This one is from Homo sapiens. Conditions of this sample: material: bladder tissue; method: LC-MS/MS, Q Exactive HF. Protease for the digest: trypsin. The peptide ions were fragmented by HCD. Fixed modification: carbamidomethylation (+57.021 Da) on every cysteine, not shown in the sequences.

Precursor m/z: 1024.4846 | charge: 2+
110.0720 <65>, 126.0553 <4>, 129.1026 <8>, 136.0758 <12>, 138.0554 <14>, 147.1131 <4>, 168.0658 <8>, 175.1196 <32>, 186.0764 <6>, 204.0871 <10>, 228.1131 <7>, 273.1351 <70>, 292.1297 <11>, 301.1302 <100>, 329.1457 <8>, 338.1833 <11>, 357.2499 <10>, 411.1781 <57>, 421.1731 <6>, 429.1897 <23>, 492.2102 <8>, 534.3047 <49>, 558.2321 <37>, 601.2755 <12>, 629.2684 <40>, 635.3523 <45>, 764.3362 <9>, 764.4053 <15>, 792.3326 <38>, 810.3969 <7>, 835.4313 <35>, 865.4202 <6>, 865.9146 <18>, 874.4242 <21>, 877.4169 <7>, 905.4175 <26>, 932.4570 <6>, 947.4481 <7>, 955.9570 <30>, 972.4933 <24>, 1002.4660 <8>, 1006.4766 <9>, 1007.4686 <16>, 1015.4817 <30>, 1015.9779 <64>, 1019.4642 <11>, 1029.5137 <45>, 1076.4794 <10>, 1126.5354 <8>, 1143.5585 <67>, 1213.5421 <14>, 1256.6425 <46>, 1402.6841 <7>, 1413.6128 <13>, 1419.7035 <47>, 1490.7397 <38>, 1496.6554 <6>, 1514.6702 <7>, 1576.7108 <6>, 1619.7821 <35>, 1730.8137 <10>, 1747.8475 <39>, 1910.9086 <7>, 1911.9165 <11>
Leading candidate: HYQEAYLNGHAETPVYR
Chance of being right: 0.99
Theoretical neutral mass: 2046.9548 Da
Precursor mass error: -0.1 ppm
Matched intensity: 91%
Backbone bonds with an ion: 14 of 16
Measured neutral mass: 2046.955 Da
Order not shown by the fragments: A11-E12, P14-V15
What each peak is: 175.1196: y1; 338.1833: y2; 534.3047: y4; 635.3523: y5; 835.4313: y7; 972.4933: y8; 1029.5137: y9; 1143.5585: y10; 1256.6425: y11; 1419.7035: y12; 1490.7397: y13; 1619.7821: y14; 810.3969: y14²⁺; 1747.8475: y15; 874.4242: y15²⁺; 1910.9086: y16; 955.9570: y16²⁺; 301.1302: b2; 429.1897: b3; 558.2321: b4; 629.2684: b5; 792.3326: b6; 905.4175: b7; 1019.4642: b8; 1076.4794: b9; 1213.5421: b10; 1413.6128: b12; 1514.6702: b13; 1126.5354: y10-NH3; 1402.6841: y12-NH3; 1730.8137: y15-NH3; 865.4202: y15-H2O²⁺; 865.9146: y15-NH3²⁺; 947.4481: y16-NH3²⁺; 411.1781: b3-H2O; 1496.6554: b13-H2O; 273.1351: a2; 601.2755: a5; 764.3362: a6; 877.4169: a7; 1015.4817: precursor-H2O²⁺; 1015.9779: precursor-NH3²⁺; 292.1297: int(YQ); 329.1457: int(QEA); 421.1731: int(YQE); 492.2102: int(YQEA); 110.0720: imm. H; 136.0758: imm. Y; 1911.9165: y16+i